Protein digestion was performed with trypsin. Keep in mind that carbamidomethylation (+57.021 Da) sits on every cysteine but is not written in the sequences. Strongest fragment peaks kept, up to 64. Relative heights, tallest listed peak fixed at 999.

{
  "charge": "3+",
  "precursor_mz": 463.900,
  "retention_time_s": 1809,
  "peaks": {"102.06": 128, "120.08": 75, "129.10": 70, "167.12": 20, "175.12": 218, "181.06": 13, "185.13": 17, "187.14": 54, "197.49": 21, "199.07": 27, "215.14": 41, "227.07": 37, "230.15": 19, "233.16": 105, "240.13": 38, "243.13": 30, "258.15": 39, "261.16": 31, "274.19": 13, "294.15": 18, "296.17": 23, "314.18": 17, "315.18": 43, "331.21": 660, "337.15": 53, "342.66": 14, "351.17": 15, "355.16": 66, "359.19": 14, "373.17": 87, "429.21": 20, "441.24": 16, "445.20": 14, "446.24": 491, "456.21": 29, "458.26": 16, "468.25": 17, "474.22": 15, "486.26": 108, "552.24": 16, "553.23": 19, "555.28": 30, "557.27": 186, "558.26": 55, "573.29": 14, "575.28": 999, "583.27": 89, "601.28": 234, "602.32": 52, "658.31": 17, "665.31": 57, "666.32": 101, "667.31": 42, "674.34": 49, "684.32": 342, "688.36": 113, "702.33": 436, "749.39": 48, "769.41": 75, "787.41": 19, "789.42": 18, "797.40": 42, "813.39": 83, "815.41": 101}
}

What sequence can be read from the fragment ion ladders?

Charge 3+ and m/z 463.900 put the neutral mass of the precursor at 1388.678 Da.

The y-ion series, read from the C-terminus, with a start of 19.018 (water plus a proton):
y1 175.12: +156.10 = R
y2 274.19: +99.07 = V
y3 331.21: +57.02 = G
y4 446.24: +115.03 = D
y5 575.28: +129.04 = E
y6 688.36: +113.08 = L/I
y7 789.42: +101.06 = T
Going from the last y ion to the whole peptide (MH+): 600.27 = a gap of unknown composition

With a proton (1.007) as the starting point, the b ladder from the N-terminus reads:
b2 258.15: +257.14 = perhaps E + K, or R + T (order unknown)
b3 373.17: +115.02 = D
b4 486.26: +113.09 = L/I
b5 601.28: +115.02 = D
b6 702.33: +101.05 = T
b7 815.41: +113.08 = L/I

That gives [257.14]DLDTLEDGVR; these steps do not settle the rest. Each L may be isoleucine.

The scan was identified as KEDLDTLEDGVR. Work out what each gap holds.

Gap 257.14 -> KE (257.138)
Calculated mass 1388.678 Da; observed 1388.678 Da.

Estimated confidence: 99%
Peak annotations: 175.12 = y(1)+ +R, 274.19 = y(2)+ +V, 331.21 = y(3)+ +G, 446.24 = y(4)+ +D, 575.28 = y(5)+ +E, 688.36 = y(6)+ +L, 789.42 = y(7)+ +T, 258.15 = b(2)+ +KE, 373.17 = b(3)+ +D, 486.26 = b(4)+ +L, 601.28 = b(5)+ +D, 702.33 = b(6)+ +T, 815.41 = b(7)+ +L, 314.18 = y(3)-NH3+, 429.21 = y(4)-NH3+, 557.27 = y(5)-H2O+, 240.13 = b(2)-H2O+, 355.16 = b(3)-H2O+, 468.25 = b(4)-H2O+, 583.27 = b(5)-H2O+, 684.32 = b(6)-H2O+, 342.66 = b(6)-H2O++, 797.40 = b(7)-H2O+, 230.15 = a(2)+, 458.26 = a(4)+, 573.29 = a(5)+, 674.34 = a(6)+, 187.14 = int TL-CO, 215.14 = int TL, 243.13 = int LE, 445.20 = int DLDT, 102.06 = imm. E